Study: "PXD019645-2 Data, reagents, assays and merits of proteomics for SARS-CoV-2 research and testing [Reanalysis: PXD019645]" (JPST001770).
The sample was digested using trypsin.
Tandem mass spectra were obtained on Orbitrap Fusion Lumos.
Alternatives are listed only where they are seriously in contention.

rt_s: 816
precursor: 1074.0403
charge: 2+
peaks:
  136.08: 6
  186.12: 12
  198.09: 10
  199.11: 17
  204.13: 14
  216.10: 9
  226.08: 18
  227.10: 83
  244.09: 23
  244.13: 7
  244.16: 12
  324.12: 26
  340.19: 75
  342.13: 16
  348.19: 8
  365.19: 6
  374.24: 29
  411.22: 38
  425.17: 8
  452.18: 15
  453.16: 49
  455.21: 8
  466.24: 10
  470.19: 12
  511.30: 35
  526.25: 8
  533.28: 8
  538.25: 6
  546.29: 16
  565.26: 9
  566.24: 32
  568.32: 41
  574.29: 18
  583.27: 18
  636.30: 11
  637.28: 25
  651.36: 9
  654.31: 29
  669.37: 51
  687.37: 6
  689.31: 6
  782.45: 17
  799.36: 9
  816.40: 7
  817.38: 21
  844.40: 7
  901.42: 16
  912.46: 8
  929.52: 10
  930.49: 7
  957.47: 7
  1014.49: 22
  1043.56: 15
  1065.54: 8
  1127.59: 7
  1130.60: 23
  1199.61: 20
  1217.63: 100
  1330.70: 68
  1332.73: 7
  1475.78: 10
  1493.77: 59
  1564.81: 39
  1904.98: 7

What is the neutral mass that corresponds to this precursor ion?
(m/z − 1.00728) × 2 = 2146.066 Da.

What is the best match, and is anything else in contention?
#1 QDPELAYISSNFITGHGIGK - 99%

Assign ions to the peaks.
| m/z | ion |
|---|---|
| 204.13 | y2 |
| 374.24 | y4 |
| 511.30 | y5 |
| 568.32 | y6 |
| 669.37 | y7 |
| 782.45 | y8 |
| 929.52 | y9 |
| 1043.56 | y10 |
| 1130.60 | y11 |
| 1217.63 | y12 |
| 1330.70 | y13 |
| 1493.77 | y14 |
| 1564.81 | y15 |
| 244.09 | b2 |
| 470.19 | b4 |
| 583.27 | b5 |
| 654.31 | b6 |
| 817.38 | b7 |
| 186.12 | y2-H2O |
| 651.36 | y7-H2O |
| 1199.61 | y12-H2O |
| 1475.78 | y14-H2O |
| 226.08 | b2-H2O |
| 324.12 | b3-NH3 |
| 452.18 | b4-H2O |
| 453.16 | b4-NH3 |
| 565.26 | b5-H2O |
| 566.24 | b5-NH3 |
| 636.30 | b6-H2O |
| 637.28 | b6-NH3 |
| 799.36 | b7-H2O |
| 216.10 | a2 |
| 1065.54 | p-NH3^2 |
| 199.11 | internal-PE-CO |
| 227.10 | internal-PE |
| 340.19 | internal-PEL |
| 342.13 | internal-DPE |
| 348.19 | internal-LAY |
| 365.19 | internal-GHGI |
| 411.22 | internal-PELA |
| 455.21 | internal-DPEL |
| 574.29 | internal-PELAY |
| 687.37 | internal-PELAYI |
| 136.08 | Imm-Y |

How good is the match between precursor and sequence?
Theoretical m/z = 1074.0420, thus error = -1.6 ppm.